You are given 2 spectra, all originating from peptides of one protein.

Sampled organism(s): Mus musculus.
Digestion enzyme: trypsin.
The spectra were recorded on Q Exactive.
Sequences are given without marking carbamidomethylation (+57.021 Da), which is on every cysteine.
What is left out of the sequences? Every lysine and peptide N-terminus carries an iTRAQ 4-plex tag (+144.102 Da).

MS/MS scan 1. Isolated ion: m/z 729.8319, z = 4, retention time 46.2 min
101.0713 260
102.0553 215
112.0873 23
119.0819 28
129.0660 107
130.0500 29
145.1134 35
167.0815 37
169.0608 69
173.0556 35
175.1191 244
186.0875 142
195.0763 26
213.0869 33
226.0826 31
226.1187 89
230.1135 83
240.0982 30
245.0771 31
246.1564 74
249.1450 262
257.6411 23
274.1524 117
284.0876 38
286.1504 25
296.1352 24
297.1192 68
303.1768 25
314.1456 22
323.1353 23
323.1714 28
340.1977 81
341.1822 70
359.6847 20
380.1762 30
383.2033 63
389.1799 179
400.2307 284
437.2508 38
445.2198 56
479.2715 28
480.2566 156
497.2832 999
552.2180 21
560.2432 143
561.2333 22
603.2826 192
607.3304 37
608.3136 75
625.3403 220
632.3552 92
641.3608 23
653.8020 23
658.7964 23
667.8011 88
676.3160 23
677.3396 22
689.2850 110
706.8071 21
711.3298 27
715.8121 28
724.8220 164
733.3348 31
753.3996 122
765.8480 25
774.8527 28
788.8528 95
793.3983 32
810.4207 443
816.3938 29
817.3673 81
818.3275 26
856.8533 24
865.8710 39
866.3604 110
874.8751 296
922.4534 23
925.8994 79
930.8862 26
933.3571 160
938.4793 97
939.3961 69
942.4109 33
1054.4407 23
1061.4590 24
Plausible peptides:
1) EDGNEEDKENQGDETQGQQPPQR | 99%
Marked peaks: {"101.0713": "immonium Q", "102.0553": "immonium E", "112.0873": "immonium R-NH3", "173.0556": "internal DG", "175.1191": "y1", "186.0875": "internal QG", "226.1187": "internal QP", "230.1135": "internal TQ", "245.0771": "internal ED", "246.1564": "a1", "249.1450": "y4^2", "274.1524": "b1", "286.1504": "y2-NH3", "303.1768": "y2", "314.1456": "internal QGQ", "323.1714": "internal QPP", "383.2033": "y3-NH3", "389.1799": "b2", "400.2307": "y3", "479.2715": "y4-H2O", "480.2566": "y4-NH3", "497.2832": "y4", "560.2432": "b4", "603.2826": "b8^2", "608.3136": "y5-NH3", "625.3403": "y5", "658.7964": "b9-H2O^2", "667.8011": "b9^2", "689.2850": "b5", "715.8121": "b10-H2O^2", "724.8220": "b10^2", "753.3996": "y6", "788.8528": "b11^2", "793.3983": "y7-NH3", "810.4207": "y7", "817.3673": "b12^2", "818.3275": "b6", "865.8710": "b13-H2O^2", "866.3604": "b13-NH3^2", "874.8751": "b13^2", "930.8862": "b14-NH3^2", "933.3571": "b7", "938.4793": "y8", "939.3961": "b14^2"}

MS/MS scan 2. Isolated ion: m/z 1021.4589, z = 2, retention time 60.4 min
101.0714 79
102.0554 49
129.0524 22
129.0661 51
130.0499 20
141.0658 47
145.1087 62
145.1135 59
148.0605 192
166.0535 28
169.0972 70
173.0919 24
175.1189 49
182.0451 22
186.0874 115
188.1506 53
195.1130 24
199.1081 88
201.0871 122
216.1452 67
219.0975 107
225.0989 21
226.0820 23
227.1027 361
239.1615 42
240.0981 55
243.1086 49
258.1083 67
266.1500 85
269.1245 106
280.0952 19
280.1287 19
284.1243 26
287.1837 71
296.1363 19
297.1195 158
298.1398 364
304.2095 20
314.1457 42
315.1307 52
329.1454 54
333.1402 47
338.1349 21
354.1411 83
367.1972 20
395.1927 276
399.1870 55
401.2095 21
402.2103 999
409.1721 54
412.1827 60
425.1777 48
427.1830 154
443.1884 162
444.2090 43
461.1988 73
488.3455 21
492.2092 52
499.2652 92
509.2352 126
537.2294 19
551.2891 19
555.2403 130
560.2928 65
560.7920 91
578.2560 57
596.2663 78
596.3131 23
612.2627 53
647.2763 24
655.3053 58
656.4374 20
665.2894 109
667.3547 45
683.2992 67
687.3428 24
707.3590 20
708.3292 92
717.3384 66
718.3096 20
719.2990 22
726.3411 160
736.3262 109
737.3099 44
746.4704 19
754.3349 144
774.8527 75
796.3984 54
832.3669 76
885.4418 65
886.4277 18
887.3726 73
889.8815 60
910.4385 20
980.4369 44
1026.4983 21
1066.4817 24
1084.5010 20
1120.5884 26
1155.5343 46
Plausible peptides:
1) AADPPAENSSAPEAEQGGAE | 99%
Marked peaks: {"101.0714": "immonium Q", "102.0554": "immonium E", "130.0499": "y1-H2O", "145.1087": "intact tag", "148.0605": "y1", "186.0874": "internal GGA", "188.1506": "a1", "201.0871": "y2-H2O", "216.1452": "b1", "219.0975": "y2", "243.1086": "internal QGG", "258.1083": "y3-H2O", "266.1500": "internal PPA", "280.1287": "internal PAE-H2O", "284.1243": "internal ADP", "287.1837": "b2", "298.1398": "internal PAE", "314.1457": "internal QGGA", "315.1307": "y4-H2O", "329.1454": "internal AEQ", "333.1402": "y4", "395.1927": "internal PPAE", "402.2103": "b3", "412.1827": "internal PAEN", "427.1830": "internal PEAE", "443.1884": "y5-H2O", "461.1988": "y5", "499.2652": "b4", "509.2352": "internal PPAEN", "555.2403": "internal PEAEQ", "596.2663": "internal PPAENS", "596.3131": "b5", "612.2627": "internal PEAEQG", "667.3547": "b6", "796.3984": "b7", "887.3726": "y9", "910.4385": "b8", "980.4369": "b9-NH3", "1066.4817": "b10-H2O", "1084.5010": "b10", "1155.5343": "b11"}

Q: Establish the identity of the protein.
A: Y-box-binding protein 1 (Ybx1, P62960).

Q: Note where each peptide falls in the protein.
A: EDGNEEDKENQGDETQGQQPPQR (255-277), AADPPAENSSAPEAEQGGAE (303-322).

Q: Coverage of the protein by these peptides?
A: Coverage by residue: 43 of 322 (13%).